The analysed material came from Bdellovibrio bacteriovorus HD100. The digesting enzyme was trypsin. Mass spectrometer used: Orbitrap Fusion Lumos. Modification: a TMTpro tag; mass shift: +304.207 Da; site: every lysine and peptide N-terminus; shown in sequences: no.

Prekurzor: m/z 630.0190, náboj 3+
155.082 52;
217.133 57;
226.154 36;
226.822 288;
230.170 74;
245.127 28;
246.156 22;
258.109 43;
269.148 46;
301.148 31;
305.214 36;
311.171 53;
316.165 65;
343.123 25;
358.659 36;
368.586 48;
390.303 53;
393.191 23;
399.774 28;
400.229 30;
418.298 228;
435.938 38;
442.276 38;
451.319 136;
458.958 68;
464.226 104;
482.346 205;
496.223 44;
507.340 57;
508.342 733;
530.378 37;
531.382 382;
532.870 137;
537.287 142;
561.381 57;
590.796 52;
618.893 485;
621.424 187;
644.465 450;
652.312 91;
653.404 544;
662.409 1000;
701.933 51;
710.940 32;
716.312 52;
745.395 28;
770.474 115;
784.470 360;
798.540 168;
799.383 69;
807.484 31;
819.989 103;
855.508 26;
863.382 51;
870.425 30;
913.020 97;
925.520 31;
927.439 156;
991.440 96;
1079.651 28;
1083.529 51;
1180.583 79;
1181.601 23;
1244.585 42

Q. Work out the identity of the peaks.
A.
y2 246.16
y3 393.19
y4 464.23
y5++ 301.15
y6 716.31
y6++ 358.66
y7 863.38
y9 991.44
y9++ 496.22
y12 1244.59
b1 418.30
b2 531.38
b3 644.47
b5 798.54
y4-CH4SO 400.23
y5-CH4SO 537.29
y5-CH4SO++ 269.15
y6-CH4SO 652.31
y7-CH4SO 799.38
y8-CH4SO 870.43
y9-CH4SO 927.44
y11-CH4SO 1083.53
y12-CH4SO 1180.58
a1 390.30
internal PGVG 311.17
intact tag 305.21

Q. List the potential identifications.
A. IILPGVGAFDHAM[+15.9949]AR
P(correct): 99%

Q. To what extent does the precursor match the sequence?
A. Compared with the calculated m/z (630.0193), the error amounts to -0.5 ppm.

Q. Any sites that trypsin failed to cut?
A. Missed cleavages: none.

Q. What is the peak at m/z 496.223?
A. Ion y9++ is the peak at m/z 496.223: the last 9 residues (GAFDHAMAR), charge 2+.